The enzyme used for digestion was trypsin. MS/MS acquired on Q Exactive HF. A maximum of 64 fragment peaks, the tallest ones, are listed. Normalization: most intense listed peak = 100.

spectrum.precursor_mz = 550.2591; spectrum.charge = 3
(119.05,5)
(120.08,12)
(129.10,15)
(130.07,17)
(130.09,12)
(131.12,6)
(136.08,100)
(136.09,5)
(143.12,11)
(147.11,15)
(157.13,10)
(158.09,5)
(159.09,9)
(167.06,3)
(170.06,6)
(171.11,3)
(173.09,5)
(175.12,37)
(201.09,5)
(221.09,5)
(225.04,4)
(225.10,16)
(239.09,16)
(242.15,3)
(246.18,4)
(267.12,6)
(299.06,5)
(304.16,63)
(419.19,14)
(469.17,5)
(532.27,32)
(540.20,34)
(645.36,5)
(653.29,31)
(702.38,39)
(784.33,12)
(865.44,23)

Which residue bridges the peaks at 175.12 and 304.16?
The observed gap, 129.04, agrees with the residue mass of glutamate (E), 129.04.

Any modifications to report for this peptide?
No, none to report.

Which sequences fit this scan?
  SHDEAIMYGIIDER, secure

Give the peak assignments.
136.08 Y immonium | 304.16 y(2) | 702.38 y(6) | 175.12 y(1) | 540.20 b(5) | 532.27 y(4) | 653.29 b(6) | 865.44 y(7) | 225.10 b(2) | 419.19 y(3) | 784.33 b(7) | 143.12 int. GI-CO | 173.09 int. EA-CO | 645.36 y(5) | 201.09 int. EA | 158.09 y(1)-NH3 | 469.17 b(4) | 171.11 int. GI

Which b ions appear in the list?
b2, b4, b5, b6 and b7.

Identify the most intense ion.
You are looking at Y immonium at m/z 136.08, which corresponds to the immonium ion of tyrosine.

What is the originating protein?
Fumarylacetoacetate hydrolase family protein (NMQ05_10020, A0ACD4B1T4, Microbacterium maritypicum), residues 7 to 20 (other genes whose proteins hold it: 1).